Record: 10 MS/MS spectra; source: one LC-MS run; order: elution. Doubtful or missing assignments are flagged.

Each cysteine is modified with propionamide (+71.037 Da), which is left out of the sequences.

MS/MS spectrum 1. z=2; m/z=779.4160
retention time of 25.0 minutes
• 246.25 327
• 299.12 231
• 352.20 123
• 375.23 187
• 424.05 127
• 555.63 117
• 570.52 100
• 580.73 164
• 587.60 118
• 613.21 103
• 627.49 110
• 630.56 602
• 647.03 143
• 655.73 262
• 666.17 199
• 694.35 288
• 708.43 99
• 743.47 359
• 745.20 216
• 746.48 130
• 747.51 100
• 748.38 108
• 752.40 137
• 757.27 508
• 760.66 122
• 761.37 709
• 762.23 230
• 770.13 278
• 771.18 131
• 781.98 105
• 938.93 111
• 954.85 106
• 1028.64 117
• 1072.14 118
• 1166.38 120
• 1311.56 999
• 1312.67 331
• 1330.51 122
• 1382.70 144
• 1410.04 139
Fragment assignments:
| m/z | ion |
|---|---|
| 246.25 | y2 |
| 375.23 | y3 |
| 630.56 | y5 |
| 745.20 | y6 |
| 299.12 | b3 |
| 1311.56 | b12 |
| 1382.70 | b13 |
| 613.21 | y5-NH3 |
| 770.13 | precursor-H2O^2 |
| 1312.67 | b12 isotope |
ID: VQAVAVEDDRVEAR as its M+1 isotope
Match probability: 0.90

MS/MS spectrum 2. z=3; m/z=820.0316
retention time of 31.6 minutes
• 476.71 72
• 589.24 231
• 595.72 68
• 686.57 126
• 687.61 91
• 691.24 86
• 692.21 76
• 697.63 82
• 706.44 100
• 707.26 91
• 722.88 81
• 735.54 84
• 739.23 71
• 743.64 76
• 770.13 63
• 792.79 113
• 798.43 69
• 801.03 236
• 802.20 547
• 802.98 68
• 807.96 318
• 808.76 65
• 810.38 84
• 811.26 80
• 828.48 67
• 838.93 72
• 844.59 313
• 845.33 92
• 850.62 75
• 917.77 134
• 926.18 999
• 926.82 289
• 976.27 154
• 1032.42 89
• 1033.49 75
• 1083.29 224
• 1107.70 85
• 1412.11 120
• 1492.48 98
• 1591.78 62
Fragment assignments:
| m/z | ion |
|---|---|
| 686.57 | y12^2 |
| 743.64 | y13^2 |
| 801.03 | y14^2 |
| 844.59 | y15^2 |
| 926.18 | y16^2 |
| 1032.42 | y18^2 |
| 1083.29 | y19^2 |
| 770.13 | b6 |
| 697.63 | b12^2 |
| 1591.78 | b14-NH3 |
| 589.24 | y10^2 or b5-H2O |
| 735.54 | y6 or y13-NH3^2 |
ID: EYTNVYSNDGHNVDNAETMKR as its M+1 isotope
Match probability: 0.85
Also possible: EYTNVYSNDGHNVDN(deam)AETMKR, 0.10
Deamidation and a 13C precursor both add about 1 Da.

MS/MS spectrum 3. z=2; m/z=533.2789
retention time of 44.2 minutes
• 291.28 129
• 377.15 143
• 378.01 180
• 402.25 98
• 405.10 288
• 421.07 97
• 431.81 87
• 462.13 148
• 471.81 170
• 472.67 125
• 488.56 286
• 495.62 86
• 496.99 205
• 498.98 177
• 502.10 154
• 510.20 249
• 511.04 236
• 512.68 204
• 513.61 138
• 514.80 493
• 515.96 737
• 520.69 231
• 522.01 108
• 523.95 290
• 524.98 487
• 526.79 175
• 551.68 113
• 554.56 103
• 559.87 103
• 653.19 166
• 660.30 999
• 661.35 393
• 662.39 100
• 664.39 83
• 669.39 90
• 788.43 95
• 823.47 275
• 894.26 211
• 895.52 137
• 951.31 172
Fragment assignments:
| m/z | ion |
|---|---|
| 660.30 | y5 |
| 823.47 | y6 |
| 894.26 | y7 |
| 951.31 | y8 |
| 405.10 | b4 |
| 502.10 | b5 |
| 523.95 | precursor-H2O^2 |
| 661.35 | y5 isotope |
ID: LGAYPCELK as its M+1 isotope
Match probability: 0.99

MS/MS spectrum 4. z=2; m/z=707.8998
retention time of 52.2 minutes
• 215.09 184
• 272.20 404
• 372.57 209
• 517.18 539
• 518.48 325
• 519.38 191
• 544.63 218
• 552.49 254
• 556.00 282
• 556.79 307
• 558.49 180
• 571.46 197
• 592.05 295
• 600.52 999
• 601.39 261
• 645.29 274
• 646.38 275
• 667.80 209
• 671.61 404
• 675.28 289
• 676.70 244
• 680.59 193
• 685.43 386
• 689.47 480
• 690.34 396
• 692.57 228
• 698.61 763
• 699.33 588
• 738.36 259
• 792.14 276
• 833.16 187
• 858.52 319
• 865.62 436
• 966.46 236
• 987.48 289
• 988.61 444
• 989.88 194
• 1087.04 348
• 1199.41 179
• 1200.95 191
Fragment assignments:
| m/z | ion |
|---|---|
| 272.20 | y2 |
| 517.18 | y4 |
| 645.29 | y5 |
| 858.52 | y7 |
| 987.48 | y8 |
| 1199.41 | y10 |
| 600.52 | y10^2 |
| 215.09 | b2 |
| 698.61 | precursor-H2O^2 |
| 699.33 | precursor-NH3^2 |
ID: TIIVEVNKNMPR as its M+1 isotope
Match probability: 0.99

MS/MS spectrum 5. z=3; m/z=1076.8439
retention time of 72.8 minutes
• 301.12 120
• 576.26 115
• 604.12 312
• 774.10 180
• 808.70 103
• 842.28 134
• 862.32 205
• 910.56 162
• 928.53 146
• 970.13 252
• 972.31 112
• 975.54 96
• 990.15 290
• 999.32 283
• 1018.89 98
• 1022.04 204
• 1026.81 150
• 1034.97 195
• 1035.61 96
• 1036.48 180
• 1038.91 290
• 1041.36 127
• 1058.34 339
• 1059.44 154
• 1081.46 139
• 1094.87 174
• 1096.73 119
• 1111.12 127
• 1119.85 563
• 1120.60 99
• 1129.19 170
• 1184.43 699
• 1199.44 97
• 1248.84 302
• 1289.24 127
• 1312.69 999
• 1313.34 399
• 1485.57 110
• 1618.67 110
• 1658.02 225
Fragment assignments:
| m/z | ion |
|---|---|
| 604.12 | y5 |
| 990.15 | y8 |
| 970.13 | b18^2 |
| 1034.97 | b19^2 |
| 1119.85 | b21^2 |
| 1184.43 | b22^2 |
| 1248.84 | b23^2 |
| 1312.69 | b24^2 |
| 972.31 | y8-H2O |
| 928.53 | a9 |
ID: KPTTAVEKTLAPISEEQDEAVEEQPTEEE as its M+1 isotope
Match probability: 0.30
Also possible: KPTTAVEKTLAPISEEQ(deam)DEAVEEQPTEEE, 0.25
Deamidation and a 13C precursor both add about 1 Da.

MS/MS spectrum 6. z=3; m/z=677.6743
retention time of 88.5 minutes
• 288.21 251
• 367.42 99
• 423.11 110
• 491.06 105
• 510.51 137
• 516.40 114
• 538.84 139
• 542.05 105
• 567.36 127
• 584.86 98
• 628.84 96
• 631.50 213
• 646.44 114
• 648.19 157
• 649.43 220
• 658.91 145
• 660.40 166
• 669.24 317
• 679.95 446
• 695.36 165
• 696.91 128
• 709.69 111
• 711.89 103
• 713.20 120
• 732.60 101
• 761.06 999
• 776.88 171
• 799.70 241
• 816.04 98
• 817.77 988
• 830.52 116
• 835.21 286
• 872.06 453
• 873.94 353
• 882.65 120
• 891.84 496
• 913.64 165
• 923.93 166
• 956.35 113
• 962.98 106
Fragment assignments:
| m/z | ion |
|---|---|
| 367.42 | y3 |
| 732.60 | y13^2 |
| 761.06 | y14^2 |
| 817.77 | y15^2 |
| 873.94 | y16^2 |
| 923.93 | y17^2 |
| 510.51 | b5 |
| 567.36 | b6 |
| 882.65 | b9 |
| 679.95 | b14^2 |
ID: SPVILGVSEGAGKYMCGYK as its M+1 isotope
Match probability: 0.99

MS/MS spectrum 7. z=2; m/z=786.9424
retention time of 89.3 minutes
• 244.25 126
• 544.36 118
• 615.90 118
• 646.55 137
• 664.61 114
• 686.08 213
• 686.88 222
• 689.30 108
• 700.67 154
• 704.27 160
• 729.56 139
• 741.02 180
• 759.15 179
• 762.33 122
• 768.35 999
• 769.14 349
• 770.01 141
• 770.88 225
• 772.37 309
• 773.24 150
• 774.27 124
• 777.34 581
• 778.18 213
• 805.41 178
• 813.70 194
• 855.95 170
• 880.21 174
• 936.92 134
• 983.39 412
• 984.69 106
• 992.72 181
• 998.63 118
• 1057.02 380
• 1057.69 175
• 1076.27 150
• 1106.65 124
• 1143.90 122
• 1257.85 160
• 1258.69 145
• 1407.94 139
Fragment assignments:
| m/z | ion |
|---|---|
| 244.25 | y2 |
| 700.67 | y7 |
| 813.70 | y8 |
| 983.39 | y10 |
| 646.55 | b6 |
| 1143.90 | b11 |
| 1257.85 | b12 |
| 1407.94 | b14-H2O |
| 777.34 | precursor-H2O^2 |
| 1258.69 | b12 isotope |
ID: TKEMVGILSAINAPK as its M+1 isotope
Match probability: 0.98

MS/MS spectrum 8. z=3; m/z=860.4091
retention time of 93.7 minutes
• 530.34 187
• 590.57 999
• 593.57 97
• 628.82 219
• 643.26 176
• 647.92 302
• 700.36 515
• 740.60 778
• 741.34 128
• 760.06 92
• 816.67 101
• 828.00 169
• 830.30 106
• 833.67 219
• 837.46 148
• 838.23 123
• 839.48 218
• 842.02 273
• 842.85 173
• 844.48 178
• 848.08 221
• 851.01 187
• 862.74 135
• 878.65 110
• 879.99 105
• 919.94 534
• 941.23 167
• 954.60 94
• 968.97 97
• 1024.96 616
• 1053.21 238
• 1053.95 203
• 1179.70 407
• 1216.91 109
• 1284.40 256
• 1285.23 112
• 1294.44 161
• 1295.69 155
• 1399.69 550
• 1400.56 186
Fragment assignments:
| m/z | ion |
|---|---|
| 530.34 | y5 |
| 643.26 | y6 |
| 740.60 | y7 |
| 954.60 | y9 |
| 1179.70 | y11 |
| 590.57 | y11^2 |
| 1294.44 | y12 |
| 647.92 | y12^2 |
| 593.57 | b10^2 |
| 1284.40 | b11 |
| 1399.69 | b12 |
| 700.36 | b12^2 |
| 862.74 | b15^2 |
| 919.94 | b16^2 |
| 1024.96 | b18^2 |
| 1053.95 | b19^2 |
| 1216.91 | b22^2 |
| 837.46 | y8-H2O |
| 1285.23 | b11 isotope |
| 1400.56 | b12 isotope |
ID: GLGTKYFCDEVDPQVDPLGPDNK as its M+1 isotope
Match probability: 0.99

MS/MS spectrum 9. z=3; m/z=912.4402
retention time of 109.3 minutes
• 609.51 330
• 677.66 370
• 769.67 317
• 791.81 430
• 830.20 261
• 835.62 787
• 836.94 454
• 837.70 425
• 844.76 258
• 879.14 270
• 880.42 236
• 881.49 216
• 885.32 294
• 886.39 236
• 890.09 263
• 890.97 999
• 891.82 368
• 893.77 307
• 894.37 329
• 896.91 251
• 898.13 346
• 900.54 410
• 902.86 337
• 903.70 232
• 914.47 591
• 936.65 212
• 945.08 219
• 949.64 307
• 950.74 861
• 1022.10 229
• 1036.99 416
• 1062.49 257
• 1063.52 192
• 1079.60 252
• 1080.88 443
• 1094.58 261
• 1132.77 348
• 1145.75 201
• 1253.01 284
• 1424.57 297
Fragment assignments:
| m/z | ion |
|---|---|
| 609.51 | y5 |
| 835.62 | y7 |
| 949.64 | y8 |
| 1062.49 | y9 |
| 880.42 | y15^2 |
| 945.08 | y16^2 |
| 1036.99 | y18^2 |
| 1094.58 | y19^2 |
| 894.37 | b15^2 |
| 1132.77 | b19^2 |
| 885.32 | b15-H2O^2 |
| 1063.52 | y9 isotope |
ID: M(ox)VDWDAIQ(deam)AFRDHALNPEHPVTR
Match probability: 0.80
Also possible: MVDW(ox)DAIQ(deam)AFRDHALNPEHPVTR, 0.05
The peaks do not settle the modification site.

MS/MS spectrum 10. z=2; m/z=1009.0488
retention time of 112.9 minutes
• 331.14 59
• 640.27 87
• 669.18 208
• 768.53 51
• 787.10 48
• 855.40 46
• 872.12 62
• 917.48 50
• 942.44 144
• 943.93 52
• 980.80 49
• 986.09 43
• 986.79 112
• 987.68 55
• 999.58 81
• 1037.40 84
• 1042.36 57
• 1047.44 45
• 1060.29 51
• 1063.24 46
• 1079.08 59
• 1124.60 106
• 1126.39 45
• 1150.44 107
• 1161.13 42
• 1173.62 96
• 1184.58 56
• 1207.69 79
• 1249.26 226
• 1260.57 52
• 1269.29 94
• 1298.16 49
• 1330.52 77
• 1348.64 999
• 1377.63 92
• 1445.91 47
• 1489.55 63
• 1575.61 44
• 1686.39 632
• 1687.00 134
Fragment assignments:
| m/z | ion |
|---|---|
| 331.14 | y3 |
| 640.27 | y6 |
| 768.53 | y7 |
| 1348.64 | y13 |
| 669.18 | b5 |
| 1037.40 | b9 |
| 1150.44 | b10 |
| 1377.63 | b12 |
| 1330.52 | y13-H2O |
ID: YVFMQPN(deam)GVLVQPLVPSK
Match probability: 0.80

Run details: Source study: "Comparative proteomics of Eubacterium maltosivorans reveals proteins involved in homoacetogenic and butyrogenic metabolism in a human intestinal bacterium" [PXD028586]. Origin (species): Eubacterium maltosivorans. Cells harvested at late exponential phase; in-stage-tip preparation with DTT reduction, acrylamide alkylation, on-tip trypsin digestion on C18 membranes; nanoLC-MS/MS on an LTQ-Orbitrap XL. Sample conditions: material: cells; time: late exponential phase. Protease: trypsin. Precursors were fragmented using CID. Fragment tolerance: 0.5 m/z.